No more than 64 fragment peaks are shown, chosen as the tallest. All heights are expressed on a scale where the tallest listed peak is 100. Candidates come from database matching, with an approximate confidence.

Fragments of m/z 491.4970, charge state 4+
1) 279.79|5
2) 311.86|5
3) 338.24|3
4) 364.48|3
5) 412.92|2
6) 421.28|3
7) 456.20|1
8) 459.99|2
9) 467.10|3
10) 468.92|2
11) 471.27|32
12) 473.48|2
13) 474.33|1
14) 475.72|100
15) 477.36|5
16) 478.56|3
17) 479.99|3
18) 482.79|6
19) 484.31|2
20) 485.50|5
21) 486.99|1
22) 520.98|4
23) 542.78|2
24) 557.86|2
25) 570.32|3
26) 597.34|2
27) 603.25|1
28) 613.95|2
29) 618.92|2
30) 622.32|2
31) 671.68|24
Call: [TMT6plex]-NVQRPESVSDHM[Oxidation]YR (prob. 99%)
Mods: a TMT 6/10/11-plex tag on the N-terminus and oxidation on M12; Molecular formula: C79[13C]4H132N25[15N]O27S; Theoretical neutral mass: 1961.9580 Da; Mass error: +0.4 ppm; Bond coverage: 4 of 13; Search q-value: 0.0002; Taxon: Homo sapiens; Observed mass: 1961.959 Da; Residues whose order the peaks leave open: N1-S7, V8-S9, H11-M12, Y13-R14
Fragment annotation:
1) 279.79|5 = unassigned
2) 311.86|5 = unassigned
3) 338.24|3 = y2
4) 364.48|3 = unassigned
5) 412.92|2 = unassigned
6) 421.28|3 = unassigned
7) 456.20|1 = unassigned
8) 459.99|2 = unassigned
9) 467.10|3 = unassigned
10) 468.92|2 = unassigned
11) 471.27|32 = unassigned
12) 473.48|2 = unassigned
13) 474.33|1 = unassigned
14) 475.72|100 = unassigned
15) 477.36|5 = unassigned
16) 478.56|3 = unassigned
17) 479.99|3 = unassigned
18) 482.79|6 = unassigned
19) 484.31|2 = unassigned
20) 485.50|5 = unassigned
21) 486.99|1 = unassigned
22) 520.98|4 = b7 2+
23) 542.78|2 = unassigned
24) 557.86|2 = unassigned
25) 570.32|3 = unassigned
26) 597.34|2 = unassigned
27) 603.25|1 = unassigned
28) 613.95|2 = b9 2+
29) 618.92|2 = unassigned
30) 622.32|2 = unassigned
31) 671.68|24 = b10 2+

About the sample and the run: The sample material stems from Homo sapiens. Recorded for this sample: run type: fraction series; material: hiPSC-derived pancreatic endocrine cells and adult pancreatic islets (mixed in TMT pool); extract: basic pH reversed-phase peptide fraction. The digestion used trypsin. MS/MS on Orbitrap Fusion, fragmentation by CID. The fragment scans are low resolution (about ±0.5 m/z).